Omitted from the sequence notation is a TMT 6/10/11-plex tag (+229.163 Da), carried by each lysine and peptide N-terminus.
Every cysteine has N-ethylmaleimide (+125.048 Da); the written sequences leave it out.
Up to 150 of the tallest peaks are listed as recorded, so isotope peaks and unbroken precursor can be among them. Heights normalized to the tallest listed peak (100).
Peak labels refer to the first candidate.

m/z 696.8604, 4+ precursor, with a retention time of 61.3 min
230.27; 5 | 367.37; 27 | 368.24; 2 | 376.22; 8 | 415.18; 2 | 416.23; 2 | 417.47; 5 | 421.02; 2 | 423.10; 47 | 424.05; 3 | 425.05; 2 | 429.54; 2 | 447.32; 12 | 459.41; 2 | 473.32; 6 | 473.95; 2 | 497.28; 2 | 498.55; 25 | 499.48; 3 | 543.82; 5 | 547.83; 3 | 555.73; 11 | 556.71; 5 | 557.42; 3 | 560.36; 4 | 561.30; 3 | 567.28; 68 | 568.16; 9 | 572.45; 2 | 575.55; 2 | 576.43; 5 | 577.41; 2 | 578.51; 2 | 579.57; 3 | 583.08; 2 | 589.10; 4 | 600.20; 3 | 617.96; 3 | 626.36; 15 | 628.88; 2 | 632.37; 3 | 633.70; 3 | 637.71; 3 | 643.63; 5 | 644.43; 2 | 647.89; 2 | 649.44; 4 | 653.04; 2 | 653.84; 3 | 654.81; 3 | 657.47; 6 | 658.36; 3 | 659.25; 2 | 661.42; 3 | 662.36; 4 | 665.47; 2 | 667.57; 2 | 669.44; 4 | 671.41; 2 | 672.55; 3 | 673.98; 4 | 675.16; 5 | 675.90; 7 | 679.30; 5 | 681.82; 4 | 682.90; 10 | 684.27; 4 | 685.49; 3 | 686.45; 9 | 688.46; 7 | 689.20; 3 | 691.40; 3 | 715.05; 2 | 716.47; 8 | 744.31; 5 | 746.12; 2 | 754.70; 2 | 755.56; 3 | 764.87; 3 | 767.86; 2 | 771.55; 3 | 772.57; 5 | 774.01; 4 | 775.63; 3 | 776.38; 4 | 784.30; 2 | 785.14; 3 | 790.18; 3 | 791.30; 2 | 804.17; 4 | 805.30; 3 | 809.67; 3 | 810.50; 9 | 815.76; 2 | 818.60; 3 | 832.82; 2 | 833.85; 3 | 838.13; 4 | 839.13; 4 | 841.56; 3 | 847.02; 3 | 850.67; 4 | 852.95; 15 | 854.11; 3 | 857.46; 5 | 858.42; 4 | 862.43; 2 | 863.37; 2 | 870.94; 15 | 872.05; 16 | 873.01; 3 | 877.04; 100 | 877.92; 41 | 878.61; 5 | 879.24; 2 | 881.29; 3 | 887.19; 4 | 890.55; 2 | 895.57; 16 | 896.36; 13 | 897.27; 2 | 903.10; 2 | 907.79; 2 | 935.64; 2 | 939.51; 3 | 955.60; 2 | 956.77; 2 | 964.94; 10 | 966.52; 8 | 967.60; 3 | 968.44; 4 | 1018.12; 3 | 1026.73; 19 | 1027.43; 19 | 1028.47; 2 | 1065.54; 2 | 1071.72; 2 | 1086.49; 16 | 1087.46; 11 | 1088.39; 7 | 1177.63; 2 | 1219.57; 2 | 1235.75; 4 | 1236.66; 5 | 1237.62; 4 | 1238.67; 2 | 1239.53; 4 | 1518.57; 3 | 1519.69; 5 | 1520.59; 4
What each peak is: y1 +K at 376.22 | y2++ +K at 367.37 | y4++ +FD at 498.55 | y5++ +D at 555.73 | y9+++ at 567.28 | y11++ +ND at 964.94 | b5 at 744.31 | b6 +I at 857.46 | b8 +ND at 1086.49 | b11 +MWD at 1518.57 | b13++ +RD at 895.57 | b15++ +FD at 1026.73 | y2-NH3 or a5 at 716.47 | b8 isotope at 1087.46
Possible peptides:
#1 GAGCTINDMWDRDFDKK - confident, 99%
Chemical formula: C113[13C]12H193N28[15N]3O36S2
Monoisotopic mass: 2783.3980 Da
Error: +5.2 ppm
Share of listed intensity explained: 25%
Backbone bonds with an ion: 8 of 16
Organism: Mus musculus
Measured neutral mass: 2783.412 Da

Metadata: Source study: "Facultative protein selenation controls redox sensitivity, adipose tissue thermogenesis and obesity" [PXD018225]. organism=Mus musculus. Proteolysis: trypsin. Spectra from LTQ Orbitrap Velos, fragmentation method CID. Fragment m/z values are accurate only to about 0.5.